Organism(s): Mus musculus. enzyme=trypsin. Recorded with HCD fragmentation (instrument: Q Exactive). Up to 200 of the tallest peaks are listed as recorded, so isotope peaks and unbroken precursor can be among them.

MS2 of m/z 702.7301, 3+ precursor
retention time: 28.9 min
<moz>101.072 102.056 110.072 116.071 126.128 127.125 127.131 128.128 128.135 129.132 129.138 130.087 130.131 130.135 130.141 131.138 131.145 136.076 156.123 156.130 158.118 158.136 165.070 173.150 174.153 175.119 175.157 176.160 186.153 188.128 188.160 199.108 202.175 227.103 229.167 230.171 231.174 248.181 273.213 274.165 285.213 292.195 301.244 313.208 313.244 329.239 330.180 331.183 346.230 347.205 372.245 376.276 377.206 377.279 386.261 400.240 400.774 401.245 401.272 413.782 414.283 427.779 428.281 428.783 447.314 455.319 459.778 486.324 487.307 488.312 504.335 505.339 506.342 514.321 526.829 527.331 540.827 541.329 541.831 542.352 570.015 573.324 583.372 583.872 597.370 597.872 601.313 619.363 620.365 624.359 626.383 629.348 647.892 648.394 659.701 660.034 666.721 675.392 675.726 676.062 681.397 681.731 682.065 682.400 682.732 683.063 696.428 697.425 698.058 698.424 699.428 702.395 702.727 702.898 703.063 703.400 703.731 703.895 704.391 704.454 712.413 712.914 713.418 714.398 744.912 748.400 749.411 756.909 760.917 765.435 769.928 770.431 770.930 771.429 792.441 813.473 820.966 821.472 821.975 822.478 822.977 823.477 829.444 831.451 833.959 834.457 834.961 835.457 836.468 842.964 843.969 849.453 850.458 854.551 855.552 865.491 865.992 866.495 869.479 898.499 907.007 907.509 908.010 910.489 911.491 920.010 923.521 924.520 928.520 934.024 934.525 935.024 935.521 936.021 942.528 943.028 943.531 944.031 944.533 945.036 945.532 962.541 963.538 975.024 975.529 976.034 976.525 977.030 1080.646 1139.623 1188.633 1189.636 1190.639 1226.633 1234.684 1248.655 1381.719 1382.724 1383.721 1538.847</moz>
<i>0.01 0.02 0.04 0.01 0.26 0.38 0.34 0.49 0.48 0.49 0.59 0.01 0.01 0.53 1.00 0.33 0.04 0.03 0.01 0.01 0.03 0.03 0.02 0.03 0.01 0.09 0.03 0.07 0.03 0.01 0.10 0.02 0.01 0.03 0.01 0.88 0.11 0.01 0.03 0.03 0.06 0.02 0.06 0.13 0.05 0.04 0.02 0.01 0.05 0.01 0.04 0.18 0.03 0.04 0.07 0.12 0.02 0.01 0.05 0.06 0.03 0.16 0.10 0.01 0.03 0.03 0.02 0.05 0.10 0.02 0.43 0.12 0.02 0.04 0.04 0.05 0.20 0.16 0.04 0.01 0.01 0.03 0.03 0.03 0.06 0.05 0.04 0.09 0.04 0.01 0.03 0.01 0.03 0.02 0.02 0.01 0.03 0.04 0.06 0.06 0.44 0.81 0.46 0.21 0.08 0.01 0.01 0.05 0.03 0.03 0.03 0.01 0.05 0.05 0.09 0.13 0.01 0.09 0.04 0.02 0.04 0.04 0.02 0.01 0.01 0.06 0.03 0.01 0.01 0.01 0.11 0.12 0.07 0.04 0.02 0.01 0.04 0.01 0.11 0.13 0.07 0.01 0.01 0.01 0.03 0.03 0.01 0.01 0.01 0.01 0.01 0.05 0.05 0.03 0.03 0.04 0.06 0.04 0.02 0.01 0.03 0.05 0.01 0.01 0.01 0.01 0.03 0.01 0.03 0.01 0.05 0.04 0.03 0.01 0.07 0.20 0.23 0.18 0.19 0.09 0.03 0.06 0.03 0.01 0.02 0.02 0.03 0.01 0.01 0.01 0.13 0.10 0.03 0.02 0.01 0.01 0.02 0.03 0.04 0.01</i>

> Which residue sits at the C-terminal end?
Lysine, K.

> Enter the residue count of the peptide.
12 residues.

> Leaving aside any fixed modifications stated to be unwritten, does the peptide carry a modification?
Reportable modification: yes; a TMT 6/10/11-plex tag on the N-terminus, oxidation on M1, a TMT 6/10/11-plex tag on K4 and a TMT 6/10/11-plex tag on K12.

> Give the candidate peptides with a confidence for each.
[TMT6plex]-M[Oxidation]SPK[TMT6plex]PELTEDQK[TMT6plex]
Estimated confidence: secure

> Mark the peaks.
[(101.072, "Q immonium"), (102.056, "E immonium"), (126.128, "tag reporter"), (127.125, "tag reporter"), (127.131, "tag reporter"), (128.128, "tag reporter"), (128.135, "tag reporter"), (129.132, "tag reporter"), (129.138, "tag reporter"), (130.131, "tag reporter"), (130.135, "tag reporter"), (130.141, "tag reporter"), (131.138, "tag reporter"), (131.145, "tag reporter"), (230.171, "cleaved tag"), (231.174, "cleaved tag isotope"), (376.276, "y1"), (377.206, "b1"), (377.279, "y1 isotope"), (400.240, "b2-CH4SO"), (401.245, "b2-CH4SO isotope"), (459.778, "b4^2"), (486.324, "y2-H2O"), (487.307, "y2-NH3"), (488.312, "y2-NH3 isotope"), (504.335, "y2"), (505.339, "y2 isotope"), (506.342, "y2 2nd isotope"), (619.363, "y3"), (620.365, "y3 isotope"), (681.397, "prec-CH4SO^3"), (681.731, "prec-CH4SO^3 isotope"), (682.065, "prec-CH4SO^3 2nd isotope"), (682.400, "prec-CH4SO^3 3rd isotope"), (702.727, "prec^3"), (703.063, "prec^3 isotope"), (703.400, "prec^3 2nd isotope"), (703.731, "prec^3 3rd isotope"), (748.400, "y4"), (821.975, "y10^2"), (822.478, "y10^2 isotope"), (822.977, "y10^2 2nd isotope"), (823.477, "y10^2 3rd isotope"), (849.453, "y5"), (850.458, "y5 isotope"), (854.551, "b4-CH4SO"), (855.552, "b4-CH4SO isotope"), (865.491, "y11^2"), (865.992, "y11^2 isotope"), (866.495, "y11^2 2nd isotope"), (962.541, "y6"), (963.538, "y6 isotope"), (1080.646, "b6-CH4SO"), (1188.633, "y8"), (1189.636, "y8 isotope"), (1190.639, "y8 2nd isotope"), (1538.847, "b10-CH4SO")]

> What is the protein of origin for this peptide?
Centrin-2 (Cetn2, Q9R1K9), residues 19 to 30.

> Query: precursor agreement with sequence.
With a calculated m/z of 702.7288, the error comes to +1.8 ppm.